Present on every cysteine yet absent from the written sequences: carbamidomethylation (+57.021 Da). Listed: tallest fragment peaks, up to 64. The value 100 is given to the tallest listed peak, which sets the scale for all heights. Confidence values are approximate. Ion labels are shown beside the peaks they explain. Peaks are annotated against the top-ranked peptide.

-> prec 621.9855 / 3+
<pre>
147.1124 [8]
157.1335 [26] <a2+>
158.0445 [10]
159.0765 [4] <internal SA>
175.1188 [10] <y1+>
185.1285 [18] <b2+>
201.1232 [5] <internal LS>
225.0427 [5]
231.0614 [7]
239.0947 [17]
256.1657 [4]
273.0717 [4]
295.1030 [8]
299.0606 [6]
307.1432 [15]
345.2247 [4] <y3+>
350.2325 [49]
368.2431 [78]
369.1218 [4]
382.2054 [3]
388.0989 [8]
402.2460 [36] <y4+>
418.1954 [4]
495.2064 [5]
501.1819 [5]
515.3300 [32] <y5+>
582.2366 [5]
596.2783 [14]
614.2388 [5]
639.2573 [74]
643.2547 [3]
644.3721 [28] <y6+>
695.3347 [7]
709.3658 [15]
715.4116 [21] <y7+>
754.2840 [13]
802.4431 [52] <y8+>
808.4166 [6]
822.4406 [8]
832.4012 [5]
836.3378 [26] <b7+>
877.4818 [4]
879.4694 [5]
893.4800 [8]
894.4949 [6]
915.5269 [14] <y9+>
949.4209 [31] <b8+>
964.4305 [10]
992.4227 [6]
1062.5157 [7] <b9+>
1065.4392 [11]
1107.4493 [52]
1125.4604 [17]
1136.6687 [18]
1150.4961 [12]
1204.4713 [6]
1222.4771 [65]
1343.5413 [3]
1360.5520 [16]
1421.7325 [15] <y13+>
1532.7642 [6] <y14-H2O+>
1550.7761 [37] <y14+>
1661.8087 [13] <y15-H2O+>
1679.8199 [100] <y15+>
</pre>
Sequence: ALEEQNELLSAELGGLR with a sodium ion in place of a proton (+21.982 Da) (unlocalised) (good)
Source protein: Nestin (NES, P48681) | Position in protein: 28-44 | Species: Homo sapiens

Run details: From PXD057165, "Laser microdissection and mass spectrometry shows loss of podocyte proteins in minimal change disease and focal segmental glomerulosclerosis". Sample organism: Homo sapiens. Recorded for this sample: material: kidney glomeruli (laser-microdissected, FFPE biopsy); clinical group: membranous nephropathy. Protein digestion was performed with trypsin. Instrument: Q Exactive.